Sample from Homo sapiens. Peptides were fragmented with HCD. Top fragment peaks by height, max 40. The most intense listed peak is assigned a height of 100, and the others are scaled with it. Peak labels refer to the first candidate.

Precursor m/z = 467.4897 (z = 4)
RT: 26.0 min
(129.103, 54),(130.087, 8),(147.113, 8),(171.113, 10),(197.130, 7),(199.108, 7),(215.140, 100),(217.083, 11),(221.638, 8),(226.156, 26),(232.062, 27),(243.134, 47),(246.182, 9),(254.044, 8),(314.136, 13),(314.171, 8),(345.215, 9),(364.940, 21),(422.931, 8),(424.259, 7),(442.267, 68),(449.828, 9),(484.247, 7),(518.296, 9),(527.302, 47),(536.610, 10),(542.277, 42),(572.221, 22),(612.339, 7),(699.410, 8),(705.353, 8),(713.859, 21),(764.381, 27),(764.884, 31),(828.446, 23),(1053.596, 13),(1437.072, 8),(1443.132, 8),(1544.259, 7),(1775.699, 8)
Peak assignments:
  215.140 a2
  442.267 y4
  129.103 y1-H2O
  527.302 y9++
  243.134 b2
  542.277 y14+++
  764.884 y13++ isotope
  764.381 y13++
  226.156 int PK
  828.446 y7
  572.221 int PTDEE
  713.859 y12++
  314.136 int PTD
  1053.596 y9
  217.083 int TD
  171.113 int PT-CO
  518.296 y9-H2O++
  345.215 y3
  130.087 y1-NH3
  699.410 y6
  147.113 y1
  221.638 y4++
  705.353 y12-NH3++
  199.108 int PT
  612.339 int PKEEK
  424.259 y4-H2O
Top candidate: LEPTDEEPKEEKPPTK 99%
Mods: none
Error: +2.1 ppm
Share of listed intensity explained: 82%
Backbone bonds with an ion: 9 of 15
Protein: X antigen family member 2 (XAGE2, Q96GT9)
Species: Homo sapiens
Order not shown by the fragments: L1-E2, D5-E7, P8-K9, E11-K12, P14-T15